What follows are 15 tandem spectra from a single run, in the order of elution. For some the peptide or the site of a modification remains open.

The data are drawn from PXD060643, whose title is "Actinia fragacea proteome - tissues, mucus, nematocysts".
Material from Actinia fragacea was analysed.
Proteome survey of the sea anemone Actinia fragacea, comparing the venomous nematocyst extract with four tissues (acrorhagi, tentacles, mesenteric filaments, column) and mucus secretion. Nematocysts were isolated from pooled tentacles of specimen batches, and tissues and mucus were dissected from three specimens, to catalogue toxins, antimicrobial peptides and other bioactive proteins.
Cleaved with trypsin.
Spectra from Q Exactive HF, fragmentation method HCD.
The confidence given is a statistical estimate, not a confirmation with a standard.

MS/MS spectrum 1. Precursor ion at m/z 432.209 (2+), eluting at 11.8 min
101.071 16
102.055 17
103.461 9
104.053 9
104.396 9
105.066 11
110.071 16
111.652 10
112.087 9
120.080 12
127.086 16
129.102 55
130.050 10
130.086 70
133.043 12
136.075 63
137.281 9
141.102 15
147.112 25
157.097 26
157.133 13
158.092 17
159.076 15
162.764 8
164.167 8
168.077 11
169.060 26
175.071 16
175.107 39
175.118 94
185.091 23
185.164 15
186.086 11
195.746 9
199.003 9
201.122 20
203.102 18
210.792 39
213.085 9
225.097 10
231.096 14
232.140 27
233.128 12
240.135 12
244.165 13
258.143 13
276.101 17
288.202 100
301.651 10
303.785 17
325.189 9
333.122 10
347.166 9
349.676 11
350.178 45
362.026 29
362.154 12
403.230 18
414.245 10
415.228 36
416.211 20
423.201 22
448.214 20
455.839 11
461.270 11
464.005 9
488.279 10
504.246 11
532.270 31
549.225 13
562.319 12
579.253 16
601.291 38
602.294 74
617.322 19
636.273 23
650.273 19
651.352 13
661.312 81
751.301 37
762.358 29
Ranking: no confident match

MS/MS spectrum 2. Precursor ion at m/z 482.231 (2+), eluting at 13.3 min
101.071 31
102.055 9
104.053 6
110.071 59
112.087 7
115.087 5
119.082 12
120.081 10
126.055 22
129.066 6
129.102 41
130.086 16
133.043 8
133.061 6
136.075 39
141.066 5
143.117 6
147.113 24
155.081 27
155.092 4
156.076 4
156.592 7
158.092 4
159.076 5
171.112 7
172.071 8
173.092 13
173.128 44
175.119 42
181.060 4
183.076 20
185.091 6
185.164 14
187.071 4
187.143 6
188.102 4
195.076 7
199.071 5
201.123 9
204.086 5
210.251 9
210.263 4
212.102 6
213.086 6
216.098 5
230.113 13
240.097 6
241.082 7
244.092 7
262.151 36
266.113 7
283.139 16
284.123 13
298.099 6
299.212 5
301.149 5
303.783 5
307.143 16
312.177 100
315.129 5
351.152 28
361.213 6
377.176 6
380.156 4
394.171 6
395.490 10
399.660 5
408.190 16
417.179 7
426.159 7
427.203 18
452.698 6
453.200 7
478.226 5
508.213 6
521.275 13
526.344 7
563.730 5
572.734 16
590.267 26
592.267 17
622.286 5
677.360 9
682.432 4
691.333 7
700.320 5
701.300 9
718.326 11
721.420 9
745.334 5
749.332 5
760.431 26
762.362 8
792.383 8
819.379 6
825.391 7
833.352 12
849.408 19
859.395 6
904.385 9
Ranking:
1. NGDGVITC(cam)K: 0.90
Formula: C38H66N12O15S | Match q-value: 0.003
Identified fragments:
- 147.113: y1 +K
- 307.143: y2 +C(cam)
- 408.190: y3 +T
- 521.275: y4 +I
- 677.360: y6 +GV
- 792.383: y7 +D
- 849.408: y8 +G
- 172.071: b2 +NG
- 129.102: y1-18
- 130.086: y1-17
- 426.159: b5-17
- 133.043: imm C(cam)

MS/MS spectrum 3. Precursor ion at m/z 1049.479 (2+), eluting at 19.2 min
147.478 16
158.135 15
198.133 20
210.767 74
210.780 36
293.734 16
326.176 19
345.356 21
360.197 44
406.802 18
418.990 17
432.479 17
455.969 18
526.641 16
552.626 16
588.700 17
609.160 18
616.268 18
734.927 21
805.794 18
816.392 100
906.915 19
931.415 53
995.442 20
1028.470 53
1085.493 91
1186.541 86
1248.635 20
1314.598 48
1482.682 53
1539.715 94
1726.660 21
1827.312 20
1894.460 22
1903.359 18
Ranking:
1. GQTGSQGPAGATGPN(deam)GVQGDQGR: 0.90
Formula: C82H132N30O35 | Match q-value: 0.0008
Identified fragments:
- 360.197: y3 +QGR
- 816.392: y8
- 931.415: y9 +N(deam)
- 1028.470: y10 +P
- 1085.493: y11 +G
- 1186.541: y12 +T
- 1314.598: y14 +GA
- 1482.682: y16 +PA
- 1539.715: y17 +G
- 616.268: b7
- 995.442: b12-18

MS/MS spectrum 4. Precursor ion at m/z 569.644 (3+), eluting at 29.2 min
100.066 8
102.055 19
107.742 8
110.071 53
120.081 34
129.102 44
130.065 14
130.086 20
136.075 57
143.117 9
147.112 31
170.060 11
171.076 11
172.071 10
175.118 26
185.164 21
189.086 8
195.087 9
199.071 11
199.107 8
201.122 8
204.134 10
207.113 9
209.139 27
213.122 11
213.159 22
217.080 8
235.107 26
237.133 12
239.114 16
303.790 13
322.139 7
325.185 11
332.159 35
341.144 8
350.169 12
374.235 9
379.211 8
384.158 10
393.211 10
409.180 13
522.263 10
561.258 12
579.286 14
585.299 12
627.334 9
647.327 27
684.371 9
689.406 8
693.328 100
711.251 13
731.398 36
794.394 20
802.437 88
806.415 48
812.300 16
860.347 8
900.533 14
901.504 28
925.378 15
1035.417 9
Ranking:
1. HVGDLGNIVAGK(cam)DGVAK: 0.70
Identified fragments:
- 147.112: y1 +K
- 374.235: y4 +GVA
- 731.398: y7 +GK(cam)D
- 802.437: y8 +A
- 901.504: y9 +V
- 237.133: b2 +HV
- 409.180: b4 +GD
- 522.263: b5 +L
- 579.286: b6 +G
- 693.328: b7 +N
- 806.415: b8 +I
- 129.102: y1-18
- 130.086: y1-17
- 201.122: y2-17
- 393.211: y8-17^2
- 209.139: a2
- 172.071: int GN
- 185.164: int IV-28
- 213.159: int IV
- 110.071: imm H

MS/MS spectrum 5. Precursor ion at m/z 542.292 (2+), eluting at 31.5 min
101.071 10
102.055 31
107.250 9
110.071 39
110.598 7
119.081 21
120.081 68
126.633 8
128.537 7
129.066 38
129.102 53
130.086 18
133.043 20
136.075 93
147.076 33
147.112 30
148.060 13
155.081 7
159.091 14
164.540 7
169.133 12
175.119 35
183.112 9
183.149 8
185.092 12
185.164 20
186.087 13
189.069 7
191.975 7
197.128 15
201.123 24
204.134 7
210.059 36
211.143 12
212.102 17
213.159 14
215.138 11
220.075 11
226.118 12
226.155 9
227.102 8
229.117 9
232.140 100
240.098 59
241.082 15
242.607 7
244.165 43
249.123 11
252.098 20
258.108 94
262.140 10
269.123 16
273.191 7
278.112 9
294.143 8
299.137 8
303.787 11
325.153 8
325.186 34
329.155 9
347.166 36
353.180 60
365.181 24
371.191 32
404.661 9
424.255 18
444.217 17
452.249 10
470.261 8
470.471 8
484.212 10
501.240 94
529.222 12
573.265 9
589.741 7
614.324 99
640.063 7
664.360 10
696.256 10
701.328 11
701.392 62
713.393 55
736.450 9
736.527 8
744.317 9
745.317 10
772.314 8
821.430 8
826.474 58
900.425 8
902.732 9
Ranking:
1. EQIVIGPN(deam)GR: 0.98
Formula: C46H78N14O16 | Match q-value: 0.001
Identified fragments:
- 175.119: y1 +R
- 232.140: y2 +G
- 347.166: y3 +N(deam)
- 444.217: y4 +P
- 501.240: y5 +G
- 614.324: y6 +I
- 713.393: y7 +V
- 826.474: y8 +I
- 258.108: b2 +EQ
- 371.191: b3 +I
- 470.261: b4 +V
- 329.155: y3-18
- 484.212: y5-17
- 242.607: y5-17^2
- 240.098: b2-18
- 241.082: b2-17
- 353.180: b3-18
- 452.249: b4-18
- 102.055: a1
- 155.081: int GP
- 185.164: int IV-28
- 213.159: int IV
- 101.071: imm Q

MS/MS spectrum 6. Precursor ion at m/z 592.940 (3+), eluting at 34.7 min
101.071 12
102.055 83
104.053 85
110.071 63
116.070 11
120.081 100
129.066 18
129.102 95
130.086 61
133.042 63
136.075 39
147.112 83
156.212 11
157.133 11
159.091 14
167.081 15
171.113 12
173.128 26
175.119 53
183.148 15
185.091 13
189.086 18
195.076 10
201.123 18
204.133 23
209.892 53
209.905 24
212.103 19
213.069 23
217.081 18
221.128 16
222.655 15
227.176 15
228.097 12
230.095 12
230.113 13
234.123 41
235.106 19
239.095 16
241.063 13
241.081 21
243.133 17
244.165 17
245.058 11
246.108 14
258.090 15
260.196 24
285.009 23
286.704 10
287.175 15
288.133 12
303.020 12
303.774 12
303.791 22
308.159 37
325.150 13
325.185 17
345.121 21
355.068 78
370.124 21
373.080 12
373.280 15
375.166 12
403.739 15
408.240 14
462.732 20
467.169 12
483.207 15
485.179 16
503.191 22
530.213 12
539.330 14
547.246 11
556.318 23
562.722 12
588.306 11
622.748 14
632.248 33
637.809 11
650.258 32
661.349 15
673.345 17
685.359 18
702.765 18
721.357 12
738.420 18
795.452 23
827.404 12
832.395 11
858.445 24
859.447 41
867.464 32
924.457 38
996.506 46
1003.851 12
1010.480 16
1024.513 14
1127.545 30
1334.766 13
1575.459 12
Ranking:
1. C(cam)PSGTFMEQ(deam)NNHLIK: 0.85
2. C(cam)PSGTFMEQN(deam)NHLIK: 0.05
Formula: C75H117N21O25S2 | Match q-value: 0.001
Identified fragments, assuming the first:
- 147.112: y1 +K
- 260.196: y2 +I
- 373.280: y3 +L
- 738.420: y6 +NNH
- 867.464: y7 +Q(deam)
- 996.506: y8 +E
- 1127.545: y9 +M
- 637.809: y10^2 +F
- 258.090: b2 +C(cam)P
- 345.121: b3 +S
- 503.191: b5 +GT
- 650.258: b6 +F
- 702.765: b12^2
- 129.102: y1-18
- 130.086: y1-17
- 485.179: b5-18
- 632.248: b6-18
- 133.042: a1
- 230.095: a2
- 228.097: int SGT-18
- 246.108: int SGT
- 102.055: imm E
- 104.053: imm M
- 110.071: imm H
- 120.081: imm F

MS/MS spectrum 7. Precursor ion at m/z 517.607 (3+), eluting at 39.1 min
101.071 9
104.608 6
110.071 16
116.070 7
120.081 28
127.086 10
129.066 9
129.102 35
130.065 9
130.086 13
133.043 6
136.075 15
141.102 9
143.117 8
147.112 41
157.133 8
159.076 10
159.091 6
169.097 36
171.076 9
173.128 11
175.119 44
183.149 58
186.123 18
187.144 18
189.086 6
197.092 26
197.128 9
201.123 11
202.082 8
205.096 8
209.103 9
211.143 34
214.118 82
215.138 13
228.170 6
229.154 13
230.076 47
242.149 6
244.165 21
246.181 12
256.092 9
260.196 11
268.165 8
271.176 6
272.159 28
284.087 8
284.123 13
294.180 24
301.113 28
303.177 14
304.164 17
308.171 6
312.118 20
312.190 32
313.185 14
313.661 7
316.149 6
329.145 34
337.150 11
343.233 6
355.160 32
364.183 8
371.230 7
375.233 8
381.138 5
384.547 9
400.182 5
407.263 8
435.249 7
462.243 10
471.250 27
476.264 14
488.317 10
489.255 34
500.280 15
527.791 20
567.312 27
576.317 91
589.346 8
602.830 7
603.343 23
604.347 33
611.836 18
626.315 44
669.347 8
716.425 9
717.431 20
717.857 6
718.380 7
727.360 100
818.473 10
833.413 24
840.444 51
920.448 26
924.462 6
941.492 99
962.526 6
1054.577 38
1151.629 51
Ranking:
1. VNDAPLTITHWQR: 0.99
Formula: C69H107N21O20 | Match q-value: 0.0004
Identified fragments:
- 175.119: y1 +R
- 303.177: y2 +Q
- 489.255: y3 +W
- 626.315: y4 +H
- 313.661: y4^2
- 727.360: y5 +T
- 364.183: y5^2
- 840.444: y6 +I
- 941.492: y7 +T
- 471.250: y7^2
- 1054.577: y8 +L
- 527.791: y8^2
- 1151.629: y9 +P
- 576.317: y9^2
- 611.836: y10^2 +A
- 669.347: y11^2 +D
- 214.118: b2 +VN
- 329.145: b3 +D
- 400.182: b4 +A
- 924.462: y7-17
- 462.243: y7-18^2
- 567.312: y9-18^2
- 602.830: y10-18^2
- 717.857: y12-17^2
- 197.092: b2-17
- 312.118: b3-17
- 186.123: a2
- 141.102: int AP-28
- 169.097: int AP
- 183.149: int PL-28
- 187.144: int LT-28
- 197.128: int LT-18
- 202.082: int ND-28
- 211.143: int PL
- 215.138: int LT
- 230.076: int ND
- 284.123: int DAP
- 294.180: int PLT-18
- 301.113: int NDA
- 312.190: int PLT
- 101.071: imm Q
- 110.071: imm H
- 159.091: imm W

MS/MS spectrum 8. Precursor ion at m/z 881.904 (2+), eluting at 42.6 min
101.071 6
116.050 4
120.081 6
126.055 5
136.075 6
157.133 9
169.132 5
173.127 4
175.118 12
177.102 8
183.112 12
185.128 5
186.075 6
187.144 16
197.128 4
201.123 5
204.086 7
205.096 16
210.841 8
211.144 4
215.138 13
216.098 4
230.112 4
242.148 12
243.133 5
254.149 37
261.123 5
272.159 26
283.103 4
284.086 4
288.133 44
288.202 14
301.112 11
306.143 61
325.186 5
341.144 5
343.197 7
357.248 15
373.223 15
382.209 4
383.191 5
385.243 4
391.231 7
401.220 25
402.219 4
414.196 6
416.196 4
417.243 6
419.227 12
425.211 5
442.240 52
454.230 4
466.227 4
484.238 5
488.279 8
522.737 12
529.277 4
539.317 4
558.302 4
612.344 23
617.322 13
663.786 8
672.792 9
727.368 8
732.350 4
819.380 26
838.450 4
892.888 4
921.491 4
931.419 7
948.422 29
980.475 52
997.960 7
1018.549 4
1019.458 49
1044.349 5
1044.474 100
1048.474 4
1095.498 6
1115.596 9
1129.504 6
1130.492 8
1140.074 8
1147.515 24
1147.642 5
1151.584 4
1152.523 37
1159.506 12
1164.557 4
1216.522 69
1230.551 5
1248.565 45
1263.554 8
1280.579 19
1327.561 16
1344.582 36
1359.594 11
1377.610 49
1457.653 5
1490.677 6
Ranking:
1. GFTIQGDP(ox)GM(ox)DGLP(ox)GPR: 0.70
Identified fragments:
- 175.118: y1 +R
- 442.240: y4 +P(ox)GP
- 612.344: y6 +GL
- 727.368: y7 +D
- 931.419: y9 +GM(ox)
- 1044.474: y10 +P(ox)
- 522.737: y10^2
- 1159.506: y11 +D
- 1216.522: y12 +G
- 1344.582: y13 +Q
- 672.792: y13^2
- 1457.653: y14 +I
- 205.096: b2 +GF
- 306.143: b3 +T
- 419.227: b4 +I
- 425.211: y4-17
- 980.475: y10-64
- 1095.498: y11-64
- 1152.523: y12-64
- 1280.579: y13-64
- 1327.561: y13-17
- 663.786: y13-18^2
- 288.133: b3-18
- 401.220: b4-18
- 529.277: b5-18
- 177.102: a2
- 391.231: a4
- 187.144: int TI-28
- 197.128: int TI-18
- 215.138: int TI
- 242.148: int IQ
- 301.112: int QGD
- 325.186: int TIQ-18
- 343.197: int TIQ
- 414.196: int IQGD
- 101.071: imm Q
- 120.081: imm F

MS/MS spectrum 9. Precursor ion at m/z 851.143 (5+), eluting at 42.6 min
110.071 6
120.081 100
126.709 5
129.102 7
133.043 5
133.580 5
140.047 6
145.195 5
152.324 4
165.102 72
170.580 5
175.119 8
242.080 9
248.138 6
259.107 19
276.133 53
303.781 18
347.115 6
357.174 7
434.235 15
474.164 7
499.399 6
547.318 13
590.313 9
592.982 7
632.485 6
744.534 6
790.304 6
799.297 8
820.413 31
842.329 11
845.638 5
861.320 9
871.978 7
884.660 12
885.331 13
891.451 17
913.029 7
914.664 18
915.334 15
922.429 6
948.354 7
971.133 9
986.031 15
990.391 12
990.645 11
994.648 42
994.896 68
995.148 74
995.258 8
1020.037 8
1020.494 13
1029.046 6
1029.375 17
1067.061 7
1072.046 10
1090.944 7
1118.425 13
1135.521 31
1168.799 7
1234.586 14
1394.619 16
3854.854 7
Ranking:
1. FQPSC(cam)EDSGKYESMQC(cam)HGSTGHC(cam)WC(cam)VDEAGSELTGTR picked at isotope +1: 0.75
2. FQPSC(cam)EDSGKYESMQ(deam)C(cam)HGSTGHC(cam)WC(cam)VDEAGSELTGTR: 0.15
Identified fragments, assuming the first:
- 175.119: y1 +R
- 434.235: y4 +TGT
- 547.318: y5 +L
- 820.413: y8 +GSE
- 891.451: y9 +A
- 1020.494: y10 +E
- 1135.521: y11 +D
- 1234.586: y12 +V
- 1394.619: y13 +C(cam)
- 276.133: b2 +FQ
- 259.107: b2-17
- 248.138: a2
- 474.164: int PSC(cam)E
- 110.071: imm H
- 120.081: imm F
- 133.043: imm C(cam)

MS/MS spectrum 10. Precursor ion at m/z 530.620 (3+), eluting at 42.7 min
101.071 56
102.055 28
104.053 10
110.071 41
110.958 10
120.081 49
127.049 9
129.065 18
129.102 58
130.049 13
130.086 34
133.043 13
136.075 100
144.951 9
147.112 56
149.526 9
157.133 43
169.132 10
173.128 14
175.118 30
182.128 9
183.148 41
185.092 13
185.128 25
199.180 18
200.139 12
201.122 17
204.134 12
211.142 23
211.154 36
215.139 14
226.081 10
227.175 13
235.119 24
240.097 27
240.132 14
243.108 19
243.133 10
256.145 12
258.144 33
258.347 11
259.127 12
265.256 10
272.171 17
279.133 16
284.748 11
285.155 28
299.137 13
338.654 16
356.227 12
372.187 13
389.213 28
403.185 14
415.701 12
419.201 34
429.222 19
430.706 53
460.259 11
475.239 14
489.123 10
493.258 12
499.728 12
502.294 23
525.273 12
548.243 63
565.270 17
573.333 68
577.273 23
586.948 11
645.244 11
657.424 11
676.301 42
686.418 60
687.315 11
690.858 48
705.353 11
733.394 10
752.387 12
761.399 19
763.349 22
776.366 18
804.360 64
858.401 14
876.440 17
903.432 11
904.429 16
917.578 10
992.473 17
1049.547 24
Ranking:
1. RDFEQQVLALNQK picked at isotope +1: 0.99
Formula: C69H113N21O22 | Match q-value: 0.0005
Identified fragments:
- 147.112: y1 +K
- 389.213: y3 +NQ
- 502.294: y4 +L
- 573.333: y5 +A
- 686.418: y6 +L
- 419.201: b3 +RDF
- 548.243: b4 +E
- 676.301: b5 +Q
- 338.654: b5^2
- 804.360: b6 +Q
- 903.432: b7 +V
- 129.102: y1-18
- 130.086: y1-17
- 258.144: y2-17
- 372.187: y3-17
- 776.366: a6
- 101.071: imm Q
- 102.055: imm E
- 120.081: imm F
- 904.429: b7 isotope

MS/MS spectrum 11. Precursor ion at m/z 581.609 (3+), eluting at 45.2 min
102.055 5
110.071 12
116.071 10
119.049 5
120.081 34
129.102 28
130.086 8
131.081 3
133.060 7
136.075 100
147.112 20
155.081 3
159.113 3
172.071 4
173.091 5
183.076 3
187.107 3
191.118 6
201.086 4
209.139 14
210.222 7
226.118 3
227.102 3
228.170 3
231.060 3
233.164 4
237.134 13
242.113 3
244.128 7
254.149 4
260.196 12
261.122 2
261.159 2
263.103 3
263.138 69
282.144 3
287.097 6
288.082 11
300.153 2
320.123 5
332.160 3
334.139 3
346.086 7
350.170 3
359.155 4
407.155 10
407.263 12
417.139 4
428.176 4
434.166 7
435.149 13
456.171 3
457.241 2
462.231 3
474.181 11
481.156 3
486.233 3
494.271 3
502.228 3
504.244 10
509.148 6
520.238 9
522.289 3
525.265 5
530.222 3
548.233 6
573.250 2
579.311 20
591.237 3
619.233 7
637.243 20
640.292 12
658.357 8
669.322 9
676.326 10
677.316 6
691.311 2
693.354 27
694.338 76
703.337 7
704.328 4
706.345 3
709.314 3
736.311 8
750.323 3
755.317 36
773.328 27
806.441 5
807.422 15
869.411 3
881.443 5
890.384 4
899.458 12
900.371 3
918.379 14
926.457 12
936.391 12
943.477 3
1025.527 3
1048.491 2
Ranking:
1. EAVKDDDYLN(deam)GDFIK: 0.99
Formula: C77H115N17O29 | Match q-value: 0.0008
Identified fragments:
- 147.112: y1 +K
- 260.196: y2 +I
- 407.263: y3 +F
- 522.289: y4 +D
- 579.311: y5 +G
- 694.338: y6 +N(deam)
- 807.422: y7 +L
- 201.086: b2 +EA
- 300.153: b3 +V
- 773.328: b7
- 936.391: b8 +Y
- 129.102: y1-18
- 130.086: y1-17
- 676.326: y6-18
- 677.316: y6-17
- 183.076: b2-18
- 282.144: b3-18
- 525.265: b5-18
- 263.138: b5-18^2
- 640.292: b6-18
- 755.317: b7-18
- 918.379: b8-18
- 102.055: a1
- 173.091: a2
- 228.170: int VK
- 231.060: int DD
- 233.164: int FI-28
- 244.128: int KD
- 261.159: int FI
- 263.103: int DF
- 288.082: int N(deam)GD
- 320.123: int GDF
- 346.086: int DDD
- 359.155: int KDD
- 435.149: int N(deam)GDF
- 474.181: int KDDD
- 509.148: int DDDY
- 120.081: imm F
- 136.075: imm Y

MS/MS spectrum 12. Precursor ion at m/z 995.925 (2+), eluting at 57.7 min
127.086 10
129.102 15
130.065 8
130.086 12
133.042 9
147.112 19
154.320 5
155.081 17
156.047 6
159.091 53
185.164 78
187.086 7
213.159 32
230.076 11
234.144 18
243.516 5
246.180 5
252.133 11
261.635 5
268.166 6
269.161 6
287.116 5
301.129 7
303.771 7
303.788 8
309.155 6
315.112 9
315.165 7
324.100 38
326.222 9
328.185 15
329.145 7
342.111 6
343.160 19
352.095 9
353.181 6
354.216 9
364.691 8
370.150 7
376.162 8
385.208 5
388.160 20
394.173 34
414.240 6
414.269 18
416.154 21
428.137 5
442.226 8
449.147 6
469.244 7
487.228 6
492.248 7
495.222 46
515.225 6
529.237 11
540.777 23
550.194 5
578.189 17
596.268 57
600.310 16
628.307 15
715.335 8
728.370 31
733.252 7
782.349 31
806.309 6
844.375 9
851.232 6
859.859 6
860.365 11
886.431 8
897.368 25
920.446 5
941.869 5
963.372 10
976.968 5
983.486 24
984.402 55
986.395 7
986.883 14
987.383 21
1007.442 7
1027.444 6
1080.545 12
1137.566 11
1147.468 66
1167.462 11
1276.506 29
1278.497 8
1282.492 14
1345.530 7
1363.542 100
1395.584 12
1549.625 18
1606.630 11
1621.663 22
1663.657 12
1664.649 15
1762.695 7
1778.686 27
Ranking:
1. IVDGGWSEYSDWTTC(cam)SK: 0.99
Formula: C87H123N21O31S | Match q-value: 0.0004
Identified fragments:
- 147.112: y1 +K
- 234.144: y2 +S
- 394.173: y3 +C(cam)
- 495.222: y4 +T
- 596.268: y5 +T
- 782.349: y6 +W
- 897.368: y7 +D
- 984.402: y8 +S
- 1147.468: y9 +Y
- 1276.506: y10 +E
- 1363.542: y11 +S
- 1549.625: y12 +W
- 1606.630: y13 +G
- 1663.657: y14 +G
- 1778.686: y15 +D
- 213.159: b2 +IV
- 328.185: b3 +D
- 385.208: b4 +G
- 442.226: b5 +G
- 628.307: b6 +W
- 715.335: b7 +S
- 844.375: b8 +E
- 1007.442: b9 +Y
- 1395.584: b12 +SDW
- 129.102: y1-18
- 130.086: y1-17
- 376.162: y3-18
- 1345.530: y11-18
- 185.164: a2
- 600.310: a6
- 230.076: int DGG
- 301.129: int GGW
- 329.145: int VDGG
- 388.160: int GGWS
- 416.154: int DGGW
- 133.042: imm C(cam)
- 159.091: imm W
- 1664.649: y14 isotope

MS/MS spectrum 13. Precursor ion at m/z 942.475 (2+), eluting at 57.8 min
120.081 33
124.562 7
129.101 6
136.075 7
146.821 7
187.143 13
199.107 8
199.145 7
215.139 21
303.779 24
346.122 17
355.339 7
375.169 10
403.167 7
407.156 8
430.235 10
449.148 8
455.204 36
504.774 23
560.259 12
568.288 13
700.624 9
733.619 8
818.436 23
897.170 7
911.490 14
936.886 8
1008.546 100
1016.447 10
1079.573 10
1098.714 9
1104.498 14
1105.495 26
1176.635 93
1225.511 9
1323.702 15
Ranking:
1. TLTEDFPAPPPEISNVR picked at isotope +1: 0.90
Formula: C84H131N21O28 | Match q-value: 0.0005
Identified fragments:
- 911.490: y8
- 1008.546: y9 +P
- 504.774: y9^2
- 1079.573: y10 +A
- 1176.635: y11 +P
- 1323.702: y12 +F
- 215.139: b2 +TL
- 560.259: b5 +TED
- 187.143: a2
- 346.122: int TED
- 120.081: imm F

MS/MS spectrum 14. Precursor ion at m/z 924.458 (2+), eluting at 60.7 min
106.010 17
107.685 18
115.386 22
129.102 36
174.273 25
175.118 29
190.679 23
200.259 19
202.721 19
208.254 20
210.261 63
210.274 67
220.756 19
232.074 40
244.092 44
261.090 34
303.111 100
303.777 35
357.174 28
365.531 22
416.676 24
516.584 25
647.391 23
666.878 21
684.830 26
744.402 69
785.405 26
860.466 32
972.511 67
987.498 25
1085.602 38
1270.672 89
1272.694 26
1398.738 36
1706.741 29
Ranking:
1. C(cam)AAFQGQIVEPEMLVR: 0.99
Formula: C80H130N22O24S2 | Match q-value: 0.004
Identified fragments:
- 175.118: y1 +R
- 744.402: y6
- 972.511: y8 +VE
- 1085.602: y9 +I
- 1270.672: y11 +GQ
- 1398.738: y12 +Q
- 232.074: b2 +C(cam)A
- 303.111: b3 +A

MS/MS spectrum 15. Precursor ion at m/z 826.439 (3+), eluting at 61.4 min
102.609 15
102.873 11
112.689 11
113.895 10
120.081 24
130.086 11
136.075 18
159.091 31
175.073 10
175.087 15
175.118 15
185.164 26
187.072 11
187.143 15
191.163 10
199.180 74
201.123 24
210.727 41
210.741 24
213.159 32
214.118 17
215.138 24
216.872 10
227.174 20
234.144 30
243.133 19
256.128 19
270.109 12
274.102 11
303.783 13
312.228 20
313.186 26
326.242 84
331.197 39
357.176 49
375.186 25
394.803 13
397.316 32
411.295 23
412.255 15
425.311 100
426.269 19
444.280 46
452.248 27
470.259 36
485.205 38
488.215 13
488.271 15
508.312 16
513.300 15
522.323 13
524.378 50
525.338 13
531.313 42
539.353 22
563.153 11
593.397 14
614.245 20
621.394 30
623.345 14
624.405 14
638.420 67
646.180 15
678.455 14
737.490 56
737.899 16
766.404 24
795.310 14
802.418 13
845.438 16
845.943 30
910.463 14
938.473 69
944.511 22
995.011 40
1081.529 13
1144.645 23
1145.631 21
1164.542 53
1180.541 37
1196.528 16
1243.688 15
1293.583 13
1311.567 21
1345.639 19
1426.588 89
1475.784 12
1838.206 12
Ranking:
1. SSVTLLGEGVGGSSVSLHYLSPLSK picked at isotope +3: 0.90
Formula: C109H180N28O37
Identified fragments:
- 234.144: y2 +SK
- 444.280: y4 +PL
- 531.313: y5 +S
- 944.511: y8 +HYL
- 1144.645: y10 +SL
- 1243.688: y11 +V
- 737.899: y14^2 +GSS
- 766.404: y15^2 +G
- 175.073: b2 +SS
- 375.186: b4 +VT
- 488.271: b5 +L
- 130.086: y1-17
- 426.269: y4-18
- 513.300: y5-18
- 256.128: b3-18
- 357.176: b4-18
- 470.259: b5-18
- 136.075: imm Y